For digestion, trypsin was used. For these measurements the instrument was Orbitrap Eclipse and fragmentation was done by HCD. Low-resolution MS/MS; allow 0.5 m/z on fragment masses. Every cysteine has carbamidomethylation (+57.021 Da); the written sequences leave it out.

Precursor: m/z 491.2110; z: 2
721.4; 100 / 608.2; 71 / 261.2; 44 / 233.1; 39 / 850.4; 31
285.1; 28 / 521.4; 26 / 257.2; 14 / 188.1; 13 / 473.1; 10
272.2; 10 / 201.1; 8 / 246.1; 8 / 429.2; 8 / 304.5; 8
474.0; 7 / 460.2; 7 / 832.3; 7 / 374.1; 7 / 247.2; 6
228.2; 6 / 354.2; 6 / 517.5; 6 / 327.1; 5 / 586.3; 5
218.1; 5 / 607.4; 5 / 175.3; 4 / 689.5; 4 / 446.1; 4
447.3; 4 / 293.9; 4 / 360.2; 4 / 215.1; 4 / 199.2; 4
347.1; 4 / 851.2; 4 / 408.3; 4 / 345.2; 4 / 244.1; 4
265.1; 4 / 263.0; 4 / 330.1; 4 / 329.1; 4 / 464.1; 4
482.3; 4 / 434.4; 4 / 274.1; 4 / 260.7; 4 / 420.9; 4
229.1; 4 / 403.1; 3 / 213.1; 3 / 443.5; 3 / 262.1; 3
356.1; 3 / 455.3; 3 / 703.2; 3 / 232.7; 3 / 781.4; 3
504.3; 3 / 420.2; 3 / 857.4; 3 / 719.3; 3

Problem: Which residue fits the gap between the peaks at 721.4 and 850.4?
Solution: Observed difference: 129.0. Matching residue: glutamate (E). Residue mass: 129.0.

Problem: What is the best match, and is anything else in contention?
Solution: MELSGCER (confident, 99%)

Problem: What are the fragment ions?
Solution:
m/z 175.3: y1
m/z 233.1: a2
m/z 261.2: b2
m/z 374.1: b3
m/z 521.4: y4
m/z 608.2: y5
m/z 721.4: y6
m/z 850.4: y7

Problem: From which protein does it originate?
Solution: Methylated-DNA--protein-cysteine methyltransferase (Mgmt, P26187), residues 19 to 26.